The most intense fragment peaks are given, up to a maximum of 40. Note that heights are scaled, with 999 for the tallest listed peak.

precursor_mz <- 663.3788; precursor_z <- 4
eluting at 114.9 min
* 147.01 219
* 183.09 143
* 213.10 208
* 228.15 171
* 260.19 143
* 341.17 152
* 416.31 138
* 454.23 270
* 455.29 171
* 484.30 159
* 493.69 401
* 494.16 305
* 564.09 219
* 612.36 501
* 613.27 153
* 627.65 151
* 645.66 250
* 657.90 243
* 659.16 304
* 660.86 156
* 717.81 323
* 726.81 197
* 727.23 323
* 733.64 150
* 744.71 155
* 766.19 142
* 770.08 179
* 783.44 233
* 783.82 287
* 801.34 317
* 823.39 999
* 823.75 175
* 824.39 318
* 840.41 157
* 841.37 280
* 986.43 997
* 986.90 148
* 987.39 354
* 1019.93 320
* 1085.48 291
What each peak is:
147.01: y1
228.15: b2
260.19: y2
341.17: b3
416.31: y4
454.23: b4
493.69: y9++
612.36: b6
613.27: b6 M+1
659.16: p-H2O++++
717.81: b15-H2O++
727.23: b15++
783.44: b16++
823.39: y8 or b9
841.37: y16-H2O++ or y25+++
986.43: y9
1019.93: y20++
1085.48: y10
Top hit: KVIISAPGGKDVDATIVYGVNHGVLK - 0.99
Formula: C120H200N32O35
Matched intensity: 58%
Bonds covered: 10 of 25
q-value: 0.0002
Precursor neutral mass: 2649.486 Da
Order taken from the database: K1-V2, S5-A6, P7-T15, Y18-H22, G23-V24

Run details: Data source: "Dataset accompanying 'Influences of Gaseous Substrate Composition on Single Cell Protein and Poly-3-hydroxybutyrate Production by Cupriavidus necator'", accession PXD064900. The sample material stems from Cupriavidus necator H16. Sample details: strain: H16 (ATCC 17699); material: cell pellet; medium: defined minimal medium DSM 55 modified. Digestion was done with trypsin. Mass spectrometer: Orbitrap Fusion Lumos. Fragment masses are of low resolution, good to about 0.5 m/z.